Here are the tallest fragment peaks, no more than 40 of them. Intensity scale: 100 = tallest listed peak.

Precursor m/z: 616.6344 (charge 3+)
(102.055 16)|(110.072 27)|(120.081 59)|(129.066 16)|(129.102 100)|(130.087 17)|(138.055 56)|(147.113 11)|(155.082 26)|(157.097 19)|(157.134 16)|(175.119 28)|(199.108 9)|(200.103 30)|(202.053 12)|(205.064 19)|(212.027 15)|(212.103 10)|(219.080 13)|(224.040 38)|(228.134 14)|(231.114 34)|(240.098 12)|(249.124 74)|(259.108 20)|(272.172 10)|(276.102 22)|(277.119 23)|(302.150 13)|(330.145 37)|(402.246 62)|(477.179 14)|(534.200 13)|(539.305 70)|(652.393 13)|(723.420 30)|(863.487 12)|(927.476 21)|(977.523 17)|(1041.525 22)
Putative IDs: {"EFAM(+15.99)GAALNGM(+15.99)ALHGGLR": 0.90}
Modified residues: oxidation on M4 and oxidation on M11 | Chemical formula: C78H126N24O24S2 | Error: -0.2 ppm | Share of listed intensity explained: 63% | Observed mass: 1846.881 Da | Order not shown by the fragments: E1-F2, A3-L8, G10-M11, G15-L17
Ion assignments: [(102.055, "a1"), (110.072, "imm H"), (120.081, "imm F"), (129.066, "internal GA"), (175.119, "y1"), (200.103, "internal GAA"), (205.064, "internal M(+15.99)G"), (219.080, "internal AM(+15.99)"), (228.134, "internal LN"), (249.124, "a2"), (259.108, "b2-H2O"), (276.102, "internal AM(+15.99)G"), (277.119, "b2"), (330.145, "b3-H2O"), (402.246, "y4"), (477.179, "b4-H2O"), (534.200, "b5-H2O"), (539.305, "y5"), (652.393, "y6"), (723.420, "y7"), (863.487, "y9-CH4SO"), (927.476, "y9"), (977.523, "y10-CH4SO"), (1041.525, "y10")]

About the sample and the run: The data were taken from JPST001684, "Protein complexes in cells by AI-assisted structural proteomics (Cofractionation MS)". Sample organism: Bacillus subtilis subsp. subtilis str. 168. The sample: strain: 168. Digest: trypsin. Instrument = Q Exactive.